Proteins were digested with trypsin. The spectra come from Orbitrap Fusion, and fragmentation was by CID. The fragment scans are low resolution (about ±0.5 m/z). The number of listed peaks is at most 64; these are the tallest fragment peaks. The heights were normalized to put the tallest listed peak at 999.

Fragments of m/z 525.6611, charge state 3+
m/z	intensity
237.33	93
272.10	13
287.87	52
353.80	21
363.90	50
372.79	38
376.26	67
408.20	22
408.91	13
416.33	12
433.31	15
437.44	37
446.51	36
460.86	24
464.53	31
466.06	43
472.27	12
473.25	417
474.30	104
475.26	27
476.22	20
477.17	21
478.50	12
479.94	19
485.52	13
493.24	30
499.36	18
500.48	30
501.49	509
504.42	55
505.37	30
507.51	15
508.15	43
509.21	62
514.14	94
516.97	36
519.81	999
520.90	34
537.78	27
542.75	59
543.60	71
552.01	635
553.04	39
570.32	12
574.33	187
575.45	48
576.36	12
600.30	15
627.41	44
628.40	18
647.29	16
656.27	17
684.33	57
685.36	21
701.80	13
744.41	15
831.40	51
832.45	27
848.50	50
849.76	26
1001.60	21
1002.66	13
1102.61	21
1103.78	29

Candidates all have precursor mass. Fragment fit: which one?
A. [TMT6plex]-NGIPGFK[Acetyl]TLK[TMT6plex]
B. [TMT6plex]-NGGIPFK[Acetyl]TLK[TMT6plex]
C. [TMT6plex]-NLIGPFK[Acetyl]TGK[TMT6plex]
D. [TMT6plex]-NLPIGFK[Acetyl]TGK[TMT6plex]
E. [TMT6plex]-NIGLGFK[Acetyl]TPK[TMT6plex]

Answer: E

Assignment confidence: 0.99
Fragment annotation:
- y1, 376.26
- y2, 473.25
- y2^2+, 237.33
- y3, 574.33
- b3, 514.14
- b4, 627.41
- b5, 684.33
- b6, 831.40
- b7, 1001.60
- b7^2+, 501.49
- b8, 1102.61
- b8^2+, 552.01
- precursor-18^3+, 519.81
- y2 13C, 474.30
- y3 13C, 575.45
- b4 13C, 628.40
- b5 13C, 685.36
- b6 13C, 832.45
- b7 13C, 1002.66